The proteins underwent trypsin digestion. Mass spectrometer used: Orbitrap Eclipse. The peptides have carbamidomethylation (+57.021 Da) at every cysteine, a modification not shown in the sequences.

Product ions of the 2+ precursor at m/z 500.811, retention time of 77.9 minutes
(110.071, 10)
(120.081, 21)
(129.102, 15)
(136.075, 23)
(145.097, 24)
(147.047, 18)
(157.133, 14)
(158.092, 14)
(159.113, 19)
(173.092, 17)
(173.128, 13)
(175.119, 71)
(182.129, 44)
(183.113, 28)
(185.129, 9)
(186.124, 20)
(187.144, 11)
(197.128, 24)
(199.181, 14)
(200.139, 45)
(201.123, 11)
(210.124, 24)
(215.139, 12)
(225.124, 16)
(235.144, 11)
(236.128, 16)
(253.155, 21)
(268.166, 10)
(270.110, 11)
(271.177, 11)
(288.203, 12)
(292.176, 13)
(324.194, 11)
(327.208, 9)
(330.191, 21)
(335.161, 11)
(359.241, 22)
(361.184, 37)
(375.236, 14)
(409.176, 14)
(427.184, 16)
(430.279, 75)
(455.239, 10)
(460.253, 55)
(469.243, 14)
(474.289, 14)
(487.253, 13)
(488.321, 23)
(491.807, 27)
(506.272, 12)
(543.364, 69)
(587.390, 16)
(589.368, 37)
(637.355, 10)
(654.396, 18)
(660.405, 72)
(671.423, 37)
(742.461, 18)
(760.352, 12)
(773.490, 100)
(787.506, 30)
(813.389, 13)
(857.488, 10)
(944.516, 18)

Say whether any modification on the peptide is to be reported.
Modifications to report: none.

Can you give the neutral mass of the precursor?
999.607 Da [(m/z − 1.00728) × 2].

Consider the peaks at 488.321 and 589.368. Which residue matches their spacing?
Observed 101.047, residue mass 101.048, matched to threonine (T).

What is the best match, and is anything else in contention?
QVIATLLSR
Assignment confidence: strong
Other candidates: QVIATLSLR (very weak)
The peaks leave doubt about the order of one residue pair.

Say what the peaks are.
773.490: y7
660.405: y6
175.119: y1
200.139: a2
589.368: y5
491.807: parent-18(2+)
210.124: b2-18
488.321: y4
158.092: y1-17
375.236: y3
324.194: b3-17
Probable second peptide in the scan: TAGGSLASDAQLAALR/3 at m/z 501.27, with b2 173.092, y2 288.203, y3 359.241, y4 430.279, b6 487.253, y5 543.364, y6 671.423, y7 742.461, b9 760.352, y8 857.488, y9 944.516